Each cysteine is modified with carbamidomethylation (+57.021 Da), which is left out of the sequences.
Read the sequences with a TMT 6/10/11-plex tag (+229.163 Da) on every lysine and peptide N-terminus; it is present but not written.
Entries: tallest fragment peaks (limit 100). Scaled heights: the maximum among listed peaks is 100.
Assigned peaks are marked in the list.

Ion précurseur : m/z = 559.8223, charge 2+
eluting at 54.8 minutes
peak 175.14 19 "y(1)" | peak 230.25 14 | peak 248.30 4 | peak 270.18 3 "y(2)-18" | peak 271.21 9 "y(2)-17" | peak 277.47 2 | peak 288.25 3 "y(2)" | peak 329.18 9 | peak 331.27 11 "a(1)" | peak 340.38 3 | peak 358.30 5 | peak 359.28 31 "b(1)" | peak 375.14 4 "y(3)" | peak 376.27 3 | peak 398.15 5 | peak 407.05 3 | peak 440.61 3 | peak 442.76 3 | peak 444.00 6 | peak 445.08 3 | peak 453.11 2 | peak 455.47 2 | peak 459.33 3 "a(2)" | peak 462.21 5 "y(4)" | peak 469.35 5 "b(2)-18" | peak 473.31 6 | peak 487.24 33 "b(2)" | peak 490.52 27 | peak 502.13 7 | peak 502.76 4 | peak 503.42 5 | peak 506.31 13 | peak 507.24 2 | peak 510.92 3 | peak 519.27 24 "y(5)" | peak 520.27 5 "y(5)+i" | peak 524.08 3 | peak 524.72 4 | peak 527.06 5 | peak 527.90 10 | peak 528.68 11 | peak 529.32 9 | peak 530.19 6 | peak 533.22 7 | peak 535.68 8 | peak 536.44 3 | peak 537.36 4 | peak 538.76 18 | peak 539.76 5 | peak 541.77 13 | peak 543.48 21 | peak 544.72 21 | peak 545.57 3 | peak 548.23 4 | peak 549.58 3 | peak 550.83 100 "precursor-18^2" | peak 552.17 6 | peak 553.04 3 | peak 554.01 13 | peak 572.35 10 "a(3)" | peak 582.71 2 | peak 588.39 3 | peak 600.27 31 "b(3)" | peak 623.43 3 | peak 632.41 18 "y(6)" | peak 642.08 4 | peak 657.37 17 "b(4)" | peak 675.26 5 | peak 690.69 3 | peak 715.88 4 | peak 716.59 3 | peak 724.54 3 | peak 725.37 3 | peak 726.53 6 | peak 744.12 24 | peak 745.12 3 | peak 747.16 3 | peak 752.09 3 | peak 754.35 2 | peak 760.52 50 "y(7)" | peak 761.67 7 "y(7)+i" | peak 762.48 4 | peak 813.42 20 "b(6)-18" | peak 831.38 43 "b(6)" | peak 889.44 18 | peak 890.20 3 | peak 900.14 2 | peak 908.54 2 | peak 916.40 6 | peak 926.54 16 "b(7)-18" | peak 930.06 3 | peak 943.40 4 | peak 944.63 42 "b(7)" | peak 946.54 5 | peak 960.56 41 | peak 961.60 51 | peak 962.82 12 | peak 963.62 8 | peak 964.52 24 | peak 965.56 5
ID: EQIGSSLR
Assignment confidence: 99%
Competing matches: -
Elemental formula: C44[13C]4H84N13[15N]O16; Error: +0.6 ppm; Explained intensity: 47%; Bonds covered: 7 of 7; Source protein: Uncharacterized protein (PAPYR_3756, A0ABQ8UNK9); Position in protein: 56-63; Order taken from the database: none

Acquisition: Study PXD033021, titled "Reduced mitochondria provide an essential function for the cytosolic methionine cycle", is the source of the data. The sample was sourced from Paratrimastix pyriformis. Conditions of this sample: material: cells; tmt channels: differential centrifugation subcellular fractions (LOPIT). The proteins had been digested by trypsin. Which instrument and fragmentation? Orbitrap Fusion and CID. MS2 resolution: low (0.5 m/z tolerance).